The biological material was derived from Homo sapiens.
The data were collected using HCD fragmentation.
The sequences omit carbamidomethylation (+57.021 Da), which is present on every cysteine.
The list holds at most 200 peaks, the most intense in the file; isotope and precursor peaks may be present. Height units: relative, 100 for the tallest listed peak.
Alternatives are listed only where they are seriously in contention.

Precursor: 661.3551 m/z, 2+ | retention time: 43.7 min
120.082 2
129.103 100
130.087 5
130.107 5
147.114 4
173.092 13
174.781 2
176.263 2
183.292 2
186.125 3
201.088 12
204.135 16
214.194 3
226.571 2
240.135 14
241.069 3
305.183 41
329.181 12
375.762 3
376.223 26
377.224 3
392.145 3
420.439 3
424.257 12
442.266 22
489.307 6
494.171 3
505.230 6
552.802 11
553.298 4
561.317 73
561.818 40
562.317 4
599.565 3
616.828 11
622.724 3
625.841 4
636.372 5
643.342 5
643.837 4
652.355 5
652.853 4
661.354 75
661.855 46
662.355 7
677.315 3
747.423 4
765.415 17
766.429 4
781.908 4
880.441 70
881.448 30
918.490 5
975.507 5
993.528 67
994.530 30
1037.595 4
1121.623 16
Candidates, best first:
* AEKIDEFLATGK 0.99
Modifications: none
Calculated monoisotopic mass: 1320.6925 Da
Mass error: +2.4 ppm
Protein: DNA polymerase beta (POLB, P06746)
Organism: Homo sapiens
Peak labels: 120.08 -> imm F; 129.10 -> y1-H2O+; 130.09 -> y1-NH3+; 130.11 -> y1-H2O+ isotope; 147.11 -> y1+; 173.09 -> a2+; 186.13 -> y2-H2O+; 201.09 -> b2+; 204.14 -> y2+; 305.18 -> y3+; 329.18 -> b3+; 376.22 -> y4+; 377.22 -> y4+ isotope; 392.15 -> int DEF; 424.26 -> b4-H2O+; 442.27 -> b4+; 489.31 -> y5+; 505.23 -> int IDEF; 552.80 -> y10-NH3++; 553.30 -> y10-NH3++ isotope; 561.32 -> y10++; 561.82 -> y10++ isotope; 562.32 -> y10++ 2nd isotope; 616.83 -> y11-H2O++; 625.84 -> y11++; 636.37 -> y6+; 652.36 -> precursor-H2O++; 652.85 -> precursor-H2O++ isotope; 661.35 -> precursor++; 661.86 -> precursor++ isotope; 662.36 -> precursor++ 2nd isotope; 765.42 -> y7+; 880.44 -> y8+; 881.45 -> y8+ isotope; 975.51 -> y9-H2O+; 993.53 -> y9+; 994.53 -> y9+ isotope; 1121.62 -> y10+